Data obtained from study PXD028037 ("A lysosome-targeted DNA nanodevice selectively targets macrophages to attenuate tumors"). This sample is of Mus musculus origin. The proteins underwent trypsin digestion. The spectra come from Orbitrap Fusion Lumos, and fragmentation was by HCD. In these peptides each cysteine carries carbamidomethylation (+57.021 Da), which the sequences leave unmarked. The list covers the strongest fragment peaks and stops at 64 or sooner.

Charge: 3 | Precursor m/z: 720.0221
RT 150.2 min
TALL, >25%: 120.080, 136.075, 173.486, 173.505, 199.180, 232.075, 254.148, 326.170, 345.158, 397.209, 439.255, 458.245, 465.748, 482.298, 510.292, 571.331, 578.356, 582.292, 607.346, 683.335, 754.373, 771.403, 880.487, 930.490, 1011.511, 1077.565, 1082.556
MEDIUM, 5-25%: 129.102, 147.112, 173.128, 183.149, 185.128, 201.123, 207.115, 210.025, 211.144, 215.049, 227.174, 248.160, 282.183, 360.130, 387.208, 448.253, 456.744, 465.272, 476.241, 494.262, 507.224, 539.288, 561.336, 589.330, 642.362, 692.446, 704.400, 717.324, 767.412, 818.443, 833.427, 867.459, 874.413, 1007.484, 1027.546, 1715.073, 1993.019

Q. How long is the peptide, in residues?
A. 21 residues in total.

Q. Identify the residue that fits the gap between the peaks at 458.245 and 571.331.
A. With a residue mass of 113.084, leucine or isoleucine (L/I) matches the gap of 113.086.

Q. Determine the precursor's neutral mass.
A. A neutral mass of 2157.044 Da follows from (m/z − 1.00728) × 3.

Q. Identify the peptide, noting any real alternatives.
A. ACLLIAEMSSAGSLATGNYTK (secure)

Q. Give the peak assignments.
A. [(129.102, "y1-H2O"), (136.075, "Y immonium"), (147.112, "y1"), (232.075, "b2"), (248.160, "y2"), (345.158, "b3"), (387.208, "int. CLL"), (458.245, "b4"), (571.331, "b5"), (582.292, "y5"), (642.362, "b6"), (683.335, "y6"), (754.373, "y7"), (771.403, "b7"), (867.459, "y8"), (1011.511, "y10"), (1082.556, "y11")]

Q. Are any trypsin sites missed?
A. Missed cleavages: none.